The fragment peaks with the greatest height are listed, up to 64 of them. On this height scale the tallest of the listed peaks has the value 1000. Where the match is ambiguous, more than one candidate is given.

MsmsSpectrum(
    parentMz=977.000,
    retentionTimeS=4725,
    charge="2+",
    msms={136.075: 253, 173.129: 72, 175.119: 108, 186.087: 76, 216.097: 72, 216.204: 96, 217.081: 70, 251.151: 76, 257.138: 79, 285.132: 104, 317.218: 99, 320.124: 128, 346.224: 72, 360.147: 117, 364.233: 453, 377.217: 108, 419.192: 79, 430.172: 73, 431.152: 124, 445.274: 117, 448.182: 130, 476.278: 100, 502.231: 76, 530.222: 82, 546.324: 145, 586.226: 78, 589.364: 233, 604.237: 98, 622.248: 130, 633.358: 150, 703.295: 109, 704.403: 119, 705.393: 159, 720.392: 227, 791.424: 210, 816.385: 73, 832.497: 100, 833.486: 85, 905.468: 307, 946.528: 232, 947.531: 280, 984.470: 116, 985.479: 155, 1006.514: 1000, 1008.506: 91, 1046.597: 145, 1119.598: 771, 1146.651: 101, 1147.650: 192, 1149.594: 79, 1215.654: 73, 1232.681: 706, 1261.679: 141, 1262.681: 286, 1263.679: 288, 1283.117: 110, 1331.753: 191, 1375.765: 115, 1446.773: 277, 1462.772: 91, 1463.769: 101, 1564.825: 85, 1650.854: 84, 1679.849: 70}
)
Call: SSQGFDVLITNASSTQGIK
Probability: 99%
Other possibilities: none in contention
PTMs: none | Share of listed intensity explained: 50% | Backbone bonds with an ion: 14 of 18 | From protein: RgtB, orf1, pac genes for regulator of gtfB, hypothetical protein, protein antigen c (Q84J33) | Measured neutral mass: 1951.985 Da
Peak annotations:
| m/z | ion |
|---|---|
| 186.09 | QG internal |
| 216.10 | SQ internal |
| 317.22 | y3 |
| 320.12 | GFD internal |
| 360.15 | b4 |
| 419.19 | GFDV internal |
| 445.27 | y4 |
| 448.18 | QGFD internal |
| 546.32 | y5 |
| 604.24 | b6-18 |
| 622.25 | b6 |
| 633.36 | y6 |
| 703.30 | b7-18 |
| 720.39 | y7 |
| 791.42 | y8 |
| 816.39 | b8-18 |
| 905.47 | y9 |
| 1006.51 | y10 |
| 1119.60 | y11 |
| 1215.65 | y12-17 |
| 1232.68 | y12 |
| 1331.75 | y13 |
| 1446.77 | y14 |
| 1650.85 | y16 |
Looks chimeric with: ILHFDETGAYTDTSIDTVNKDIVTTR (3+), giving y1 175.12, b3 364.23, y3 377.22, y5 589.36, y8 946.53, b9 984.47, y10 1146.65, y11 1261.68

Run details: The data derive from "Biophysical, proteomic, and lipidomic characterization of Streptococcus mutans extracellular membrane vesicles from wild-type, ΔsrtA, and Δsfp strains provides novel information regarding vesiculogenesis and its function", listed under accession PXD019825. In terms of species, the sample is from Streptococcus mutans serotype C. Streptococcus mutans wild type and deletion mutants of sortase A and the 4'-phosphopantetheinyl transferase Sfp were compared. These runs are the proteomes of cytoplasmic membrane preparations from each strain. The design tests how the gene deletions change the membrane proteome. Protease used: trypsin. Instrument used: Q Exactive HF.